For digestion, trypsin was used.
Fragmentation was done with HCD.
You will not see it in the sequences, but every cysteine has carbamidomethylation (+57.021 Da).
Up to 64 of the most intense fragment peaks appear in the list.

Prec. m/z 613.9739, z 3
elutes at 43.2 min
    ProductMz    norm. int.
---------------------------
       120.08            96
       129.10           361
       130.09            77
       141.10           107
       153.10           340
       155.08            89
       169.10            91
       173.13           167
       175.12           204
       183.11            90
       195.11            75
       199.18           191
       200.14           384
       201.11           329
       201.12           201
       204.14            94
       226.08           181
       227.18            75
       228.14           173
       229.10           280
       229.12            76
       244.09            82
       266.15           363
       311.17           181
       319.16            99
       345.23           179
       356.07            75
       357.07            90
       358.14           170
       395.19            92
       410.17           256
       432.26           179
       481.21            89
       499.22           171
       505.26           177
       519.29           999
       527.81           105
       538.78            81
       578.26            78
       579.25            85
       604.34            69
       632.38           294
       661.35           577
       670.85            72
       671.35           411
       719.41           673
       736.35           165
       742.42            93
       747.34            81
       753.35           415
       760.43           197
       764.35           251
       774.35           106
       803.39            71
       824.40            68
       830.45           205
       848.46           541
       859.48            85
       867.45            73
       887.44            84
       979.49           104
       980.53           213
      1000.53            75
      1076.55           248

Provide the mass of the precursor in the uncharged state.
1838.900 Da, calculated as (m/z − 1.00728) × 3.

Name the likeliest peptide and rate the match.
1) ENSPAPPAPMQ(deam)SISSGIR (probable, 90%)

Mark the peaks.
y_5 519.29
y_7 719.41
y_8 848.46
y_13²⁺ 671.35
internal PAP 266.15
internal PM-CO 201.11
y_6 632.38
internal PM 229.10
b_4-H2O 410.17
b_8 764.35
y_10 1076.55
y_8-H2O 830.45
y_1 175.12
internal SI 201.12
b_2-H2O 226.08
y_3 345.23
y_4 432.26
b_5 499.22
internal PMQ(deam) 358.14
internal SI-CO 173.13
internal PA-CO 141.10
y_9 979.49
internal PA 169.10
internal SI-H2O 183.11
b_5-H2O 481.21
b_6-NH3 579.25
b_2 244.09
y_10²⁺ 538.78
b_8-NH3 747.34
b_6-H2O 578.26
internal PP 195.11